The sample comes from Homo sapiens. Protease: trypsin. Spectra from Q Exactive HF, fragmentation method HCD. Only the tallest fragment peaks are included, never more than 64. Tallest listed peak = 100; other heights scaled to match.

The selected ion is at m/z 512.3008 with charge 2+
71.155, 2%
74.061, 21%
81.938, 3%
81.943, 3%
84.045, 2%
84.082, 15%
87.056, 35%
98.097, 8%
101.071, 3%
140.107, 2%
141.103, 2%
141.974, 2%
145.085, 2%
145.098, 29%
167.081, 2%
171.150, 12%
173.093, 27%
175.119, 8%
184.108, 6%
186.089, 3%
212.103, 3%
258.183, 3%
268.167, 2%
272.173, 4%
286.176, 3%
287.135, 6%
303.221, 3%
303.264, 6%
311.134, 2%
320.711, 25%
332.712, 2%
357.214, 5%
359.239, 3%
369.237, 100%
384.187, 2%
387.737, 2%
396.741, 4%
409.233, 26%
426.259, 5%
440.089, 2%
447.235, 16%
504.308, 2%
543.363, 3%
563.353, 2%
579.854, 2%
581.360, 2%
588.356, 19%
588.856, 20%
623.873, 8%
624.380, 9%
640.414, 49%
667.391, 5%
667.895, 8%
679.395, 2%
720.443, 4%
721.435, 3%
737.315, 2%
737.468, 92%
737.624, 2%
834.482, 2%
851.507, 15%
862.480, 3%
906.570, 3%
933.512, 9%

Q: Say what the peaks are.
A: 175.119 (y1) | 359.239 (y2) | 543.363 (y3) | 640.414 (y4) | 320.711 (y4^2) | 737.468 (y5) | 369.237 (y5^2) | 851.507 (y6) | 426.259 (y6^2) | 173.093 (b2) | 287.135 (b3) | 384.187 (b4) | 720.443 (y5-17) | 834.482 (y6-17) | 74.061 (a1) | 145.098 (a2) | 184.108 (internal NP-28) | 186.089 (internal AN) | 212.103 (internal NP) | 563.353 (internal PPK[+56.0262]K[+56.0262]) | 87.056 (immonium N)

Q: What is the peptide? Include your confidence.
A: TANPPK[+56.0262]K[+56.0262]R (strong, 90%)

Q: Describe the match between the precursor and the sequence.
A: Since the calculated m/z is 512.3009, the error works out to -0.2 ppm.